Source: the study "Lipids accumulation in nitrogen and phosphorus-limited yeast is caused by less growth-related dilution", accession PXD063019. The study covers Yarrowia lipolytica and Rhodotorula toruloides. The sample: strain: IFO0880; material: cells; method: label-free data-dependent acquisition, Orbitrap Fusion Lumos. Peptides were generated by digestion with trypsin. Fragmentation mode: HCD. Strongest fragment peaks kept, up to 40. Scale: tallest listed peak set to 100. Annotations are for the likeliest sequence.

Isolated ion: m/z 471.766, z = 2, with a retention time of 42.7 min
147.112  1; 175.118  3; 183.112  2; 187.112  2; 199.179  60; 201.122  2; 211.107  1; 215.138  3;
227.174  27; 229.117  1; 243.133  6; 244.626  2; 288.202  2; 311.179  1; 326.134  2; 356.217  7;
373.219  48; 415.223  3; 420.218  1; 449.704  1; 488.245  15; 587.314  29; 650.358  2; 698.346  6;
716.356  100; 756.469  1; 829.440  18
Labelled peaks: y(1) at 175.118, y(3) at 373.219, y(4) at 488.245, y(4)²⁺ at 244.626, y(5) at 587.314, y(6) at 716.356, y(7) at 829.440, y(7)²⁺ at 415.223, b(2) at 227.174, b(3) at 356.217, y(6)-H2O at 698.346, a(2) at 199.179, int. EV-CO at 201.122, int. EV-H2O at 211.107, int. LE-CO at 215.138, int. EV at 229.117, int. LE at 243.133
Suggested sequence: LLEVDPTR - firm
Calculated mass: 941.5182 Da | Neutral mass: 941.517 Da | Peptide ends: one end was not made by the enzyme